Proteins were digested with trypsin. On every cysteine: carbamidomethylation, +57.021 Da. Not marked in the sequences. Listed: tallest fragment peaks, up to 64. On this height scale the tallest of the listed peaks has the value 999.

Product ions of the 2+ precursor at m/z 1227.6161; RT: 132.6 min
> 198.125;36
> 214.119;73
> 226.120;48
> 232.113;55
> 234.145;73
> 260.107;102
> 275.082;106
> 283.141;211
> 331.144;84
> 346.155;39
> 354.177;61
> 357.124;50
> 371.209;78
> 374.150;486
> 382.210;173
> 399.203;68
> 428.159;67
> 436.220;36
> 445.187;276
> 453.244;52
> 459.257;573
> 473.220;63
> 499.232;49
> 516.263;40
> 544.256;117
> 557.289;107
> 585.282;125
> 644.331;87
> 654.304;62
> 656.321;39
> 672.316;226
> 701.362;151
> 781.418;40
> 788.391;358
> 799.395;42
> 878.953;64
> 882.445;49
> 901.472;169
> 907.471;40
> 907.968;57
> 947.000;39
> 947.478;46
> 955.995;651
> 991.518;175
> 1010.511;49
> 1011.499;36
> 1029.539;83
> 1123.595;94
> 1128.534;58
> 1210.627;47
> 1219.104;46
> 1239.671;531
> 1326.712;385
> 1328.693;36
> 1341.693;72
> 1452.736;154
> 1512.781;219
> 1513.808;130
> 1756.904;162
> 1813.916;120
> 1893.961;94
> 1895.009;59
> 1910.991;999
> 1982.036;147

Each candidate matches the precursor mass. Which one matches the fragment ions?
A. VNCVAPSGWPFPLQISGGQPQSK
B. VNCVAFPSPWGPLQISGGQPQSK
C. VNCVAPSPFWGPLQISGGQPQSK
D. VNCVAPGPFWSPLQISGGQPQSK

Select D (VNCVAPGPFWSPLQISGGQPQSK).

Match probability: 0.99
Ions assigned:
int. QP-CO 198.13
b2+ 214.12
int. QP 226.12
int. CV-CO 232.11
y2+ 234.15
int. CV 260.11
int. NC 275.08
int. GQP 283.14
int. CVA 331.14
a3+ 346.16
int. QPQ 354.18
b3-NH3+ 357.12
b3+ 374.15
int. PGPF 399.20
int. NCVA 445.19
y4+ 459.26
b4+ 473.22
a5+ 516.26
b5+ 544.26
int. PGPFW 585.28
y6+ 644.33
int. PGPFWS 672.32
y7+ 701.36
y8+ 788.39
y16++ 878.95
y9+ 901.47
y17++ 907.47
y17++ M+1 907.97
y18-H2O++ 947.00
y18-NH3++ 947.48
y18++ 956.00
y19++ 991.52
y10+ 1029.54
b10+ 1128.53
prec-NH3++ 1219.10
y12+ 1239.67
y13+ 1326.71
y14+ 1512.78
y16+ 1756.90
y17+ 1813.92
y18-NH3+ 1893.96
y18+ 1910.99
y19+ 1982.04